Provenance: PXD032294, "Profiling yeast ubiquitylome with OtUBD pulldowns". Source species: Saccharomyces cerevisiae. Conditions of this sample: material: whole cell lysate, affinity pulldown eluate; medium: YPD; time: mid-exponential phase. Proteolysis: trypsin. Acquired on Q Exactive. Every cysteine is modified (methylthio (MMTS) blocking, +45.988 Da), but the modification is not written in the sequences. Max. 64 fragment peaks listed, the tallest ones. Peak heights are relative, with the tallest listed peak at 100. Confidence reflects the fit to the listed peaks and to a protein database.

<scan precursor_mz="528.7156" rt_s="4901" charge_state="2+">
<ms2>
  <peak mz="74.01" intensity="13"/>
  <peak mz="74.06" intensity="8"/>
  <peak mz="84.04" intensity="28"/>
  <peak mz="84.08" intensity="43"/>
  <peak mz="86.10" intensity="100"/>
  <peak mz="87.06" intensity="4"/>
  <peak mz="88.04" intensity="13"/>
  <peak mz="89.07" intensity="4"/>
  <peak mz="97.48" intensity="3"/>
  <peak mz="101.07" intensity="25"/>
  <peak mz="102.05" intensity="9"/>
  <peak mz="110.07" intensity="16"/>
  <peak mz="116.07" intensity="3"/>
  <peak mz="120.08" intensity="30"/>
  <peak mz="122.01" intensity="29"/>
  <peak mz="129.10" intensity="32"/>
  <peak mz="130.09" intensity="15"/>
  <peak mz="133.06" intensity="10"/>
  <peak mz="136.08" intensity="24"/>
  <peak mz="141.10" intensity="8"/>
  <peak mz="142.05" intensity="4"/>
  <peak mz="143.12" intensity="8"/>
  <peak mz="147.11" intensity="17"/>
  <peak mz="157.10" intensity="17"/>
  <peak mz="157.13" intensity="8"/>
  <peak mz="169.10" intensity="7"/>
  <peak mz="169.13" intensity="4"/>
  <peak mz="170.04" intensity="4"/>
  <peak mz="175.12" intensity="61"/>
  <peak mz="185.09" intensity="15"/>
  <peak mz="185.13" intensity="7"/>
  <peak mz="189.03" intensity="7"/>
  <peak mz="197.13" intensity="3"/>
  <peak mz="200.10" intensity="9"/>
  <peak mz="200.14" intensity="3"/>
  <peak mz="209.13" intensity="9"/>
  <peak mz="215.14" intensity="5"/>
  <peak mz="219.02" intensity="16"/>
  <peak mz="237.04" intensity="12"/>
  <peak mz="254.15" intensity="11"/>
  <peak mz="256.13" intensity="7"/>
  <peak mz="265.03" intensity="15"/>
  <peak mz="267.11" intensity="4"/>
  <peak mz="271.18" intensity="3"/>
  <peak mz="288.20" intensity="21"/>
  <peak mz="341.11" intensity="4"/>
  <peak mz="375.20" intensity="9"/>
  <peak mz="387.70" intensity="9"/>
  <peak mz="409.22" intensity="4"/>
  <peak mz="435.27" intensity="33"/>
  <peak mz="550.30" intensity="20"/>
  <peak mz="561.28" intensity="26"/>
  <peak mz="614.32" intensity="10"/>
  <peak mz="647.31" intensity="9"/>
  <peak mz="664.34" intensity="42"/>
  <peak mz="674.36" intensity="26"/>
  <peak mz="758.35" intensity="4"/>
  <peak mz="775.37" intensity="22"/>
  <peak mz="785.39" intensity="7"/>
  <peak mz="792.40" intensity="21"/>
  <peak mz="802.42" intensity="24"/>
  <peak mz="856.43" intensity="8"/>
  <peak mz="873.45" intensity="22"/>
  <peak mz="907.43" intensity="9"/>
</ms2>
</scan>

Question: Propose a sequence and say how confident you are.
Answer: CDQNDFLR - 99%

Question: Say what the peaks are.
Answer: 84.04 imm(Q-NH3) | 86.10 imm(L/I) | 87.06 imm(N) | 88.04 imm(D) | 101.07 imm(Q) | 120.08 imm(F) | 122.01 a1 | 175.12 y1 | 237.04 a2 | 265.03 b2 | 271.18 y2-NH3 | 288.20 y2 | 387.70 y6-H2O²⁺ | 435.27 y3 | 550.30 y4 | 647.31 y5-NH3 | 664.34 y5 | 775.37 y6-NH3 | 792.40 y6 | 907.43 y7

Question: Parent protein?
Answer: Dimethyladenosine transferase (DIM1, P41819), residues 298 to 305.

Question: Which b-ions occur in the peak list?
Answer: b2.

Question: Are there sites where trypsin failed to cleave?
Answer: None present.